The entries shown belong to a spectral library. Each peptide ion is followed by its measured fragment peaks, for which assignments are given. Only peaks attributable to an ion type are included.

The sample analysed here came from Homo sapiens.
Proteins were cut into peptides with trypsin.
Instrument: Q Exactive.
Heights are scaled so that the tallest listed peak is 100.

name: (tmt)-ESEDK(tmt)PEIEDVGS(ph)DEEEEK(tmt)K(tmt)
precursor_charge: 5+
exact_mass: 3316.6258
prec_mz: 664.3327
Mz: [199.107,227.066,227.102,230.169,243.133,245.076,340.186,358.160,359.211,367.269,376.274,422.785,431.790,446.244,455.316,487.306,496.311,515.282,524.288,547.291,551.827,560.833,572.814,575.286,584.255,584.359,616.348,625.353,628.330,637.335,682.866,690.312,693.877,717.377,745.390,745.888,758.398,795.422,806.905,815.911,852.934,865.448,917.456,985.976]
RelativeIntensity: [10,4,18,71,2,5,4,2,8,16,16,2,20,4,4,6,38,7,100,4,9,37,4,7,7,4,18,28,3,100,7,49,21,10,4,64,14,9,8,77,9,3,3,2]
ann: ["internal-PE-CO","internal-ED-H2O","internal-PE","tag ion","internal-EI","internal-ED","internal-PEI","internal-IED","b1","y2^2","y1","y3-H2O^2","y3^2","b2","internal-K(tmt)P","y4-H2O^2","y4^2","b5-H2O^2","b5^2","a3","y5-H2O^2","y5^2","b6^2","b3","internal-PEIED","internal-K(tmt)PE","y6-H2O^2","y6^2","b7-H2O^2","b7^2","y7^2","b4","b8^2","y8-H3PO4^2","internal-EEEK(tmt)","y9-H3PO4^2","b9^2","y10-H3PO4^2","b10-H2O^2","b10^2","y11-H3PO4^2","b11^2","y12-H3PO4^2","b14-H3PO4^2"]
Probability correct: 0.99

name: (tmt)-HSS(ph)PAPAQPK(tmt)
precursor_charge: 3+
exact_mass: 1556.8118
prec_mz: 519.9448
Mz: [110.071,141.102,169.097,184.118,200.102,230.170,237.167,262.144,297.155,310.671,311.132,337.184,339.233,346.189,359.658,367.228,376.275,385.240,395.178,426.265,436.250,454.260,473.327,523.281,583.375,584.358,601.385,620.333,655.395,672.422,691.370,761.352,769.475,789.348]
RelativeIntensity: [4,19,17,4,2,34,6,14,10,4,4,4,7,1,2,25,30,1,3,1,2,4,100,63,5,12,3,2,2,6,7,6,7,7]
ann: ["imm H","internal-PA-CO","internal-PA","b1^2","internal-AQ","tag ion","y2^2","b3-H3PO4^2","internal-PAQ","b4-H3PO4^2","b3^2","internal-PAPA","a1","b5-H3PO4^2","b4^2","b1","y1","y5^2","b5^2","a2","b2-H2O","b2","y2","b3-H3PO4","y3-H2O","y3-NH3","y3","b4-H3PO4","y4-NH3","y4","b5-H3PO4","a5","y5","b5"]
Probability correct: 0.95

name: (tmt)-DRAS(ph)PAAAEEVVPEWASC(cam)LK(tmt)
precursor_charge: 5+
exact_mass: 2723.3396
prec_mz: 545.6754
Mz: [133.042,159.091,199.107,201.086,227.102,230.128,230.170,240.133,241.081,251.152,258.123,259.092,321.180,345.197,359.248,369.708,370.170,376.275,405.226,413.182,440.216,440.743,454.214,476.264,484.218,489.359,489.734,501.299,525.251,540.783,569.255,572.333,589.772,605.305,641.354,645.288,649.389,654.293,654.842,703.826,736.420,807.458,809.437,993.536,1209.605]
RelativeIntensity: [10,33,37,4,55,5,31,4,3,3,4,3,22,4,3,9,6,100,12,10,13,17,32,14,9,47,22,3,21,28,6,4,37,48,42,4,15,55,11,18,36,21,4,11,5]
ann: ["imm C(cam)","imm W","internal-PE-CO","internal-AE","internal-PE","internal-WA-CO","tag ion","internal-PAA","internal-EE-H2O","b2^2","internal-WA","internal-EE","b4-H3PO4^2","b1","y1-NH3","b5-H3PO4^2","b4^2","y1","b6-H3PO4^2","internal-PEW","internal-PAAAE","b7-H3PO4^2","b6^2","b8-H3PO4^2","internal-PEWA","y2","b7^2","b2","b8^2","b9-H3PO4^2","internal-PAAAEE","b3","b9^2","b10-H3PO4^2","b4-H3PO4","b10-H2O^2","y3","b10^2","b11-H3PO4^2","b11^2","y4","y5","b6-H3PO4","y6","b10-H3PO4"]
Probability correct: 0.99

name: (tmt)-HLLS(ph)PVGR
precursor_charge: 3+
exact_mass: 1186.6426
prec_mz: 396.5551
Mz: [110.071,112.087,157.097,157.107,158.092,169.133,175.119,184.118,197.128,214.634,215.113,230.170,232.140,240.659,254.149,314.181,331.208,339.233,367.228,410.250,411.234,428.260,452.317,480.312,497.282,507.268,593.395,610.366,662.417,723.451]
RelativeIntensity: [5,3,1,1,11,10,18,10,4,6,10,66,15,1,1,4,22,29,100,3,3,26,7,26,16,2,1,14,6,3]
ann: ["imm H","imm R-NH3","internal-VG","y1-H2O","y1-NH3","internal-PV-CO","y1","b1^2","internal-PV","y4^2","y2-NH3","tag ion","y2","b2^2","internal-PVG","y3-NH3","y3","a1","b1","y4-H2O","y4-NH3","y4","a2","b2","y5-H3PO4","b7^2","b3","y6-H3PO4","b4-H3PO4","y7-H3PO4"]
Probability correct: 0.99

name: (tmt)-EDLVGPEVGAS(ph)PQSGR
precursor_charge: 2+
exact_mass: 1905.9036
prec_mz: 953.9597
Mz: [112.086,158.092,175.119,198.123,199.108,215.113,226.118,227.102,230.170,232.140,284.124,319.171,331.217,359.212,370.172,383.192,474.239,526.273,527.258,544.283,559.328,587.323,613.306,658.396,684.340,686.391,741.362,743.411,840.428,904.969,941.515,969.506,1040.579,1066.527,1068.573,1123.546,1125.594,1196.633,1222.614,1265.661,1335.696,1450.727]
RelativeIntensity: [3,4,10,2,2,3,7,3,27,5,3,6,8,11,2,3,100,4,5,40,12,51,3,10,4,36,8,21,10,35,4,15,4,12,8,34,6,3,11,3,17,3]
ann: ["imm R-NH3","y1-NH3","y1","internal-PQ-CO","internal-PE-CO","y2-NH3","internal-PQ","internal-PE","tag ion","y2","internal-GPE","y3","a1","b1","internal-PQSG","internal-VGPE","b2","y5-H2O","y5-NH3","y5","a3","b3","y6-H3PO4","a4","y7-H3PO4","b4","y8-H3PO4","b5","y9-H3PO4","precursor-H3PO4^2","a7","b7","a8","y11-H3PO4","b8","y12-H3PO4","b9","b10","y13-H3PO4","b11-H3PO4","y14-H3PO4","y15-H3PO4"]
Probability correct: 0.99